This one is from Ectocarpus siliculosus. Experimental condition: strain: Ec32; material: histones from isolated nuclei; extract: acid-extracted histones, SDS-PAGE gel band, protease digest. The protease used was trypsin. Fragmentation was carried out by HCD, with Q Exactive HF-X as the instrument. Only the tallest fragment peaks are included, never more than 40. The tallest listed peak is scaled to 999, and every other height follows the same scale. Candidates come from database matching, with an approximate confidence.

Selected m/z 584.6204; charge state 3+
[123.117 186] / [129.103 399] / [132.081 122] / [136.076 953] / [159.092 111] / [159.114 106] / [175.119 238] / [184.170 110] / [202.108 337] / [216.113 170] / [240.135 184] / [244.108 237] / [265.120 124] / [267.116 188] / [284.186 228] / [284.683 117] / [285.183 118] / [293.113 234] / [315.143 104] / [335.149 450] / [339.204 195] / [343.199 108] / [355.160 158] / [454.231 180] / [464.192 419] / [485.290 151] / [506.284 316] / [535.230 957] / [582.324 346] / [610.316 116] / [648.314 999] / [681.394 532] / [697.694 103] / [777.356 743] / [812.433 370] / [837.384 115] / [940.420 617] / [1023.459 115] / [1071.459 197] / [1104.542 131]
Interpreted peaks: 175.119 y_1 | 335.149 y_2 | 464.192 y_3 | 535.230 y_4 | 648.314 y_5 | 777.356 y_6 | 940.420 y_7 | 1071.459 y_8 | 343.199 b_3 | 582.324 b_6 | 681.394 b_7 | 812.433 b_8 | 1104.542 b_10 | 240.135 internal PAA | 265.120 internal YE-CO | 293.113 internal YE | 339.204 internal PAAV | 355.160 internal DPAA | 136.076 imm. Y
Proposed peptides: {"VKDPAAVMYELAEC(+57.02)R": "very strong, 98%"}
Modifications: carbamidomethylation on C14; Formula: C75H122N20O24S2; Calculated mass: 1750.8382 Da; Error: +0.7 ppm; Backbone bonds with an ion: 10 of 14; Measured neutral mass: 1750.839 Da; Residues whose order the peaks leave open: V1-D3, P4-A6